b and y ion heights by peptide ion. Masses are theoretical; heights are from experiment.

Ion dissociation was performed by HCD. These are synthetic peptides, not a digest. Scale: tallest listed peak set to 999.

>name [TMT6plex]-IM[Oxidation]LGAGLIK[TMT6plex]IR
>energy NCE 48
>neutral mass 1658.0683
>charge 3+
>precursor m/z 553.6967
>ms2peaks
175.1190 (999) = y1 | 343.2543 (827) = b1 | 528.8582 (310) = y8 2+ | 585.4002 (310) = y9 2+ | 1056.7091 (241) = y8 | 490.2897 (207) = b2 | 928.6505 (172) = y6 | 288.2030 (138) = y2
500.3474 (138) = y7 2+ | 379.7761 (103) = y4 2+ | 645.4609 (103) = y3 | 758.5450 (103) = y4 | 788.4538 (103) = b6 | 464.8289 (69) = y6 2+ | 660.3952 (69) = b4 | 999.6876 (69) = y7
1169.7931 (69) = y9 | 323.2341 (34) = y3 2+ | 436.3181 (34) = y5 2+

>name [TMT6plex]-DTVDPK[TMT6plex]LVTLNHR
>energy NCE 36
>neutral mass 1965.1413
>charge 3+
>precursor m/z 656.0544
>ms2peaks
653.9115 (999) = y9 2+ | 660.3402 (549) = b4 | 175.1190 (140) = y1 | 345.1971 (60) = b1 | 827.9926 (60) = b11 2+ | 446.2448 (40) = b2 | 545.3132 (40) = b3 | 614.3711 (40) = b7 2+
896.5221 (40) = b12 2+ | 557.8290 (30) = b6 2+ | 640.3525 (30) = y5 | 663.9053 (30) = b8 2+ | 714.4291 (30) = b9 2+ | 739.4210 (30) = y6 | 811.4830 (30) = y12 2+ | 852.5050 (30) = y7
312.1779 (20) = y2 | 711.4249 (20) = y10 2+ | 770.9712 (20) = b10 2+ | 426.2208 (10) = y3 | 539.3049 (10) = y4 | 605.3851 (10) = y8 2+

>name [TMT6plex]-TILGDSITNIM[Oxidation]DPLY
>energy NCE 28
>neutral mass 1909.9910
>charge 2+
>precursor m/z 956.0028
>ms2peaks
392.2180 (999) = y3 | 929.5505 (350) = b7 | 507.2449 (250) = y4 | 1257.7252 (240) = b10 | 1144.6411 (230) = b9 | 729.4344 (220) = b5 | 557.3860 (180) = b3 | 1030.5981 (170) = b8
816.4664 (150) = b6 | 1519.7875 (140) = b12 | 295.1652 (130) = y2 | 654.2803 (130) = y5 | 444.3019 (120) = b2 | 1404.7606 (80) = b11 | 331.2179 (40) = b1 | 182.0812 (30) = y1
767.3644 (30) = y6 | 881.4073 (30) = y7

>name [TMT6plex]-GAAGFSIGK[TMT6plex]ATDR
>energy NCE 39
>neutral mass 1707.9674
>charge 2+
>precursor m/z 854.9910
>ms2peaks
175.1190 (999) = y1 | 287.1917 (470) = b1 | 358.2288 (470) = b2 | 720.3878 (370) = b6 | 429.2659 (300) = b3 | 486.2874 (270) = b4 | 633.3558 (260) = b5 | 1534.8629 (230) = b12
767.9351 (180) = b12 2+ | 890.4933 (160) = b8 | 833.4719 (130) = b7 | 876.5101 (120) = y6 | 1280.7161 (100) = y10 | 1351.7532 (100) = y11 | 290.1459 (80) = y2 | 462.2307 (80) = y4
1076.6261 (80) = y8 | 624.3793 (70) = b9 2+ | 819.4886 (60) = y5 | 391.1936 (50) = y3 | 659.8978 (40) = b10 2+ | 989.5941 (40) = y7

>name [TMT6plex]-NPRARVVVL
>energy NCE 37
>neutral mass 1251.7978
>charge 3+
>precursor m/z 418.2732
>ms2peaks
132.1019 (999) = y1 | 344.2131 (999) = b1 | 412.7563 (416) = b5 2+ | 455.3033 (416) = y8 2+ | 231.1703 (375) = y2 | 511.8247 (375) = b7 2+ | 462.2905 (250) = b6 2+ | 656.4454 (250) = y6
334.7057 (83) = b4 2+ | 561.3589 (42) = b8 2+ | 668.4041 (42) = b4

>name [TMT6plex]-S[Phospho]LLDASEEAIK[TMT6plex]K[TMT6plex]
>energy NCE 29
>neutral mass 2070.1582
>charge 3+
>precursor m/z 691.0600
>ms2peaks
667.4082 (999) = y8 2+ | 376.2757 (579) = y1 | 459.3311 (420) = y4 2+ | 397.1686 (380) = b1 | 523.8524 (320) = y5 2+ | 838.0057 (310) = y11 2+ | 738.3636 (270) = b4 | 781.4637 (220) = y10 2+
724.9217 (210) = y9 2+ | 367.2704 (150) = y2 2+ | 733.5336 (130) = y2 | 423.8125 (120) = y3 2+ | 631.8896 (100) = y7 2+ | 588.3737 (80) = y6 2+ | 848.4521 (70) = b11 2+ | 510.2526 (40) = b2

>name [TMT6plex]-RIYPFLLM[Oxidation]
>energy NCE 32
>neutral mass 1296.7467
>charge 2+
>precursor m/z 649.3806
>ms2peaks
166.0532 (999) = y1 | 510.3156 (869) = b6 2+ | 279.1373 (609) = y2 | 566.8577 (519) = b7 2+ | 1019.6240 (470) = b6 | 453.7736 (400) = b5 2+ | 906.5399 (310) = b5 | 662.4187 (250) = b3
386.2713 (120) = b1 | 636.3425 (90) = y5 | 1132.7080 (90) = b7 | 380.2394 (80) = b4 2+ | 499.3554 (70) = b2 | 392.2214 (60) = y3 | 759.4715 (20) = b4

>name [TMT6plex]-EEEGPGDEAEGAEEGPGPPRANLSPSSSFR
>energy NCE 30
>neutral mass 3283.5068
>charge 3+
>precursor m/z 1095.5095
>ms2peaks
813.9210 (999) = y16 2+ | 1171.5540 (909) = y23 2+ | 943.4206 (559) = b7 | 1006.9929 (480) = y20 2+ | 1334.6154 (470) = y27 2+ | 617.2980 (380) = b3 | 878.4423 (370) = y17 2+ | 1107.0327 (290) = y22 2+
1272.5430 (230) = b10 | 1306.1046 (230) = y26 2+ | 488.2554 (200) = b2 | 1658.6866 (200) = b14 | 674.3195 (180) = b4 | 1072.4633 (170) = b8 | 1399.1366 (170) = y28 2+ | 359.2128 (160) = b1
1303.0962 (140) = b24 2+ | 175.1190 (120) = y1 | 1463.6580 (120) = y29 2+ | 785.4102 (110) = y15 2+ | 708.3731 (100) = y13 2+ | 1529.6440 (100) = b13 | 1555.7048 (100) = b29 2+ | 680.3362 (90) = y6
1071.5142 (90) = y21 2+ | 1143.5004 (70) = b9 | 1259.5802 (70) = b23 2+ | 1110.4982 (60) = b20 2+ | 1203.0382 (60) = b22 2+ | 1229.0675 (60) = y24 2+ | 767.3682 (50) = y7 | 828.3937 (40) = b6
942.9636 (40) = y18 2+ | 978.4821 (40) = y19 2+ | 1715.7081 (40) = b15 | 880.4523 (30) = y8 | 994.4952 (30) = y9 | 1257.5782 (30) = y25 2+ | 1482.1707 (30) = b28 2+ | 322.1874 (20) = y2
409.2194 (20) = y3 | 496.2514 (20) = y4 | 736.8839 (20) = y14 2+ | 771.3722 (20) = b5 | 1146.0167 (20) = b21 2+ | 1329.5643 (20) = b11 | 1395.1385 (20) = b26 2+ | 1438.6547 (20) = b27 2+
1869.7823 (20) = b17 | 659.8467 (10) = y12 2+

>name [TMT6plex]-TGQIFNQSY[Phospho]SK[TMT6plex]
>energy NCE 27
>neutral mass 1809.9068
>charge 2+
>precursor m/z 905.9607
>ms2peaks
629.3820 (999) = b4 | 1182.5394 (989) = y7 | 516.2979 (919) = b3 | 1035.4709 (789) = y6 | 776.4504 (719) = b5 | 331.2179 (639) = b1 | 376.2757 (619) = y1 | 793.3694 (609) = y4
890.4933 (549) = b6 | 463.3078 (500) = y2 | 1018.5519 (400) = b7 | 1295.6234 (320) = y8 | 706.3374 (250) = y3 | 388.2393 (240) = b2 | 1480.7035 (210) = y10 | 1105.5840 (190) = b8

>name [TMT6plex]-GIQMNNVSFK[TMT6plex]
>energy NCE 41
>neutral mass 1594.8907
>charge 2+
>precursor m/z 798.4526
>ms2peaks
287.1917 (999) = b1 | 528.3343 (819) = b3 | 400.2757 (619) = b2 | 376.2757 (569) = y1 | 887.4606 (480) = b6 | 610.3762 (390) = y3 | 773.4177 (350) = b5 | 523.3442 (260) = y2
659.3748 (200) = b4 | 709.4446 (120) = y4 | 986.5291 (90) = b7 | 1073.5610 (80) = b8 | 823.4875 (70) = y5 | 937.5305 (60) = y6 | 1068.5709 (60) = y7

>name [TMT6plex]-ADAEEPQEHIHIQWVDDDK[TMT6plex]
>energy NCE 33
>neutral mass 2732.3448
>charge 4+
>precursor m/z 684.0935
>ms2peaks
721.3566 (999) = y4 | 864.4312 (490) = b13 2+ | 743.8598 (450) = b11 2+ | 745.3566 (440) = b5 | 616.3140 (300) = b4 | 576.6232 (290) = b13 3+ | 376.2757 (280) = y1 | 606.3297 (270) = y3
800.4019 (270) = b12 2+ | 820.4250 (260) = y5 | 491.3027 (250) = y2 | 618.7883 (220) = b9 2+ | 675.3304 (190) = b10 2+ | 487.2714 (120) = b3 | 638.6497 (120) = b14 3+ | 1006.5043 (120) = y6
416.2343 (80) = b2 | 624.3271 (80) = y8 2+ | 496.2423 (70) = b11 3+ | 957.4708 (60) = b14 2+ | 1099.5105 (60) = b8 | 533.9370 (50) = b12 3+ | 671.6724 (50) = b15 3+ | 995.0050 (50) = y14 2+
663.6724 (40) = y14 3+ | 692.8566 (30) = y9 2+ | 882.4493 (30) = y12 2+ | 710.0148 (20) = b16 3+ | 748.3571 (20) = b17 3+ | 749.3986 (20) = y10 2+ | 817.9280 (20) = y11 2+ | 970.4679 (20) = b7
1134.5629 (20) = y7 | 1236.5695 (20) = b9 | 1349.6534 (20) = b10 | 301.2073 (10) = b1 | 410.7161 (10) = y5 2+ | 567.7851 (10) = y7 2+